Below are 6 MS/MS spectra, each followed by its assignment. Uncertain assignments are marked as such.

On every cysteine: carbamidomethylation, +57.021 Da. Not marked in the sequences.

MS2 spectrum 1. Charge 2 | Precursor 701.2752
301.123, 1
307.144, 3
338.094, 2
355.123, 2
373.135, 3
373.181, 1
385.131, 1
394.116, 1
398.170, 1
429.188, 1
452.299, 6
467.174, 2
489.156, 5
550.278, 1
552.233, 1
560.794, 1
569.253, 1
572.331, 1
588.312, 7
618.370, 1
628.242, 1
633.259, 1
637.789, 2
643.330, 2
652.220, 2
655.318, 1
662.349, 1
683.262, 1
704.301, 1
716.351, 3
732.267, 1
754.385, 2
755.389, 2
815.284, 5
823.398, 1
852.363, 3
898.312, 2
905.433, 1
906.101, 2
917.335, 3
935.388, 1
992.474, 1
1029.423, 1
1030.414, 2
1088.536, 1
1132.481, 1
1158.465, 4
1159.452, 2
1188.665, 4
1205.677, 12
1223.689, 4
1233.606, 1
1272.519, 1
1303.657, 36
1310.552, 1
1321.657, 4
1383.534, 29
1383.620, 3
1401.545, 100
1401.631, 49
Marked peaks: none
Potential peptides: no peptide assigned

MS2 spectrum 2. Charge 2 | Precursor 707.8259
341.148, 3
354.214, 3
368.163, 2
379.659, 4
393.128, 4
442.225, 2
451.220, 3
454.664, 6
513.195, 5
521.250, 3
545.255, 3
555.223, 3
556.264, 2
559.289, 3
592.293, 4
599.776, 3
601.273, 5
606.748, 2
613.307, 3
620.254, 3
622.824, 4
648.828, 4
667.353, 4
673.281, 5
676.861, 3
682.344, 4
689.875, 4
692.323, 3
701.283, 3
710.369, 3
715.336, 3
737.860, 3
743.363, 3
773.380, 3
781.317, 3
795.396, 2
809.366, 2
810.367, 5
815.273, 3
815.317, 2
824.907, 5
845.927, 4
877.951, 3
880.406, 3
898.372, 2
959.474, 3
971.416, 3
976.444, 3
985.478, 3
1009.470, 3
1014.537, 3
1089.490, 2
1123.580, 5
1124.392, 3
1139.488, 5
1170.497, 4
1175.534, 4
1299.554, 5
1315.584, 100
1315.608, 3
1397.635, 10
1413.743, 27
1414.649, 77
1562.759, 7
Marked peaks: none
Potential peptides: not identified

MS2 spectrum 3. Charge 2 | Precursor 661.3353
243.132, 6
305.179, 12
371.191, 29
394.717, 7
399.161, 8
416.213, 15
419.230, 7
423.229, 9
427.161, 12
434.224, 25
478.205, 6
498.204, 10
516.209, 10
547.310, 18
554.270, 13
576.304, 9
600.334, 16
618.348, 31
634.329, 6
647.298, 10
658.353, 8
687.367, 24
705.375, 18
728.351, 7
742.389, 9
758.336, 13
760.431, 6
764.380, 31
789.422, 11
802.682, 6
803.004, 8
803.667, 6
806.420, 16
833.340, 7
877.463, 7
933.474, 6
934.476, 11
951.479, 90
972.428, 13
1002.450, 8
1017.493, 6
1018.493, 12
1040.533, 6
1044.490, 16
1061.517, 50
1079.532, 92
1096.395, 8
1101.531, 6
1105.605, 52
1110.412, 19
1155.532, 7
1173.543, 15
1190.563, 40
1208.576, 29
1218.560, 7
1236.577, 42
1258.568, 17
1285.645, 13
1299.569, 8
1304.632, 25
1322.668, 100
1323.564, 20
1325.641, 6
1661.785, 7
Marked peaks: none
Potential peptides: no confident match

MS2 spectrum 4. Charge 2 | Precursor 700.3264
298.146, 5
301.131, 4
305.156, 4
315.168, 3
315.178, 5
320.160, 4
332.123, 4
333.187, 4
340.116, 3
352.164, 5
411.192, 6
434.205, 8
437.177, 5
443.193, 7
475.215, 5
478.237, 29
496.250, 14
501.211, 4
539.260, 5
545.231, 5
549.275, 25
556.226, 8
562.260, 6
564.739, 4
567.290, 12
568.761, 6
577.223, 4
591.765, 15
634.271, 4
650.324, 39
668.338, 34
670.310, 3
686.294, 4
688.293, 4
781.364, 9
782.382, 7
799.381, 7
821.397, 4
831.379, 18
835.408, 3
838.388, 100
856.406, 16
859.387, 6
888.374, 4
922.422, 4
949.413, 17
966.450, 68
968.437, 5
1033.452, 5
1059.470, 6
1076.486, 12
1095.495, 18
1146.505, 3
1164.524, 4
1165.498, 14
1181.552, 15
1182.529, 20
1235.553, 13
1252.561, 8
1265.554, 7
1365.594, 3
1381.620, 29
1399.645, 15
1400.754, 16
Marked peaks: none
Potential peptides: none found

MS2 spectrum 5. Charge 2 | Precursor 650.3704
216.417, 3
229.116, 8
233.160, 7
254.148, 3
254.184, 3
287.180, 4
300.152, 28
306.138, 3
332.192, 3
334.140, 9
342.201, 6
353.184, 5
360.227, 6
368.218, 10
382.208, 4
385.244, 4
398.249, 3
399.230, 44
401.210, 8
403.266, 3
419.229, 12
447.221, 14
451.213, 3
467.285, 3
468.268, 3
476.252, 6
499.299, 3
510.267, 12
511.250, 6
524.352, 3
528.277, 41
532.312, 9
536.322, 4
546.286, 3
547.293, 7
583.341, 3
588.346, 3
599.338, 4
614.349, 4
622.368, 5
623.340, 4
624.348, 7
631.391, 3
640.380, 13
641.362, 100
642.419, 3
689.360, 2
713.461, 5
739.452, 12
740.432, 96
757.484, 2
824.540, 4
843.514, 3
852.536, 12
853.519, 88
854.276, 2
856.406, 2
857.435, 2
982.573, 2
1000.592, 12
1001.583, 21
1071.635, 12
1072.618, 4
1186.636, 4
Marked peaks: 399.230 is y3, 528.277 is y4, 641.362 is y5, 740.432 is y6, 853.519 is y7, 1000.592 is y8, 1071.635 is y9, 536.322 is y9^2+, 1186.636 is y10, 229.116 is b2, 300.152 is b3, 447.221 is b4, 382.208 is y3-NH3, 510.267 is y4-H2O, 511.250 is y4-NH3, 623.340 is y5-H2O, 982.573 is y8-H2O, 419.229 is a4, 334.140 is int. DAF, 342.201 is int. VLE, 360.227 is int. FLV
Potential peptides:
  LDAFLVLEQ(-nh3)LR (confidence 65%)
  something else (confidence 35%)

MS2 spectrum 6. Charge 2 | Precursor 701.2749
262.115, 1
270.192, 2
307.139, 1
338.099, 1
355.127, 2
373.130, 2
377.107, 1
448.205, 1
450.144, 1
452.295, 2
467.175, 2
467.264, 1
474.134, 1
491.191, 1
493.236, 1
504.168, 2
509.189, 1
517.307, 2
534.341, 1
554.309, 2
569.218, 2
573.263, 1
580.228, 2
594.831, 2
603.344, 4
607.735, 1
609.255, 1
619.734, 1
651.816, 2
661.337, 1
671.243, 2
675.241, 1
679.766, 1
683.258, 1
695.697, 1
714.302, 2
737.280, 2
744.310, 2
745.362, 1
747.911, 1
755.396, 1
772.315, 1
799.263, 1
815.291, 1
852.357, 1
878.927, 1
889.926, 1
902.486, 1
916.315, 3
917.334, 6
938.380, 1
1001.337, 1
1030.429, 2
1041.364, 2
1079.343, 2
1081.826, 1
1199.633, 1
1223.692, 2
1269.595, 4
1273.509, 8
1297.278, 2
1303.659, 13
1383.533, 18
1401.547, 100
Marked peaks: none
Potential peptides: unidentified

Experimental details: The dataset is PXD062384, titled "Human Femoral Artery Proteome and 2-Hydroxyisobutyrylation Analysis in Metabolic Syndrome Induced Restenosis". Sample source (organism): Homo sapiens. Proteolysis: trypsin. Instrument used: timsTOF Pro. Note that fragments of known charge are reported as if singly charged.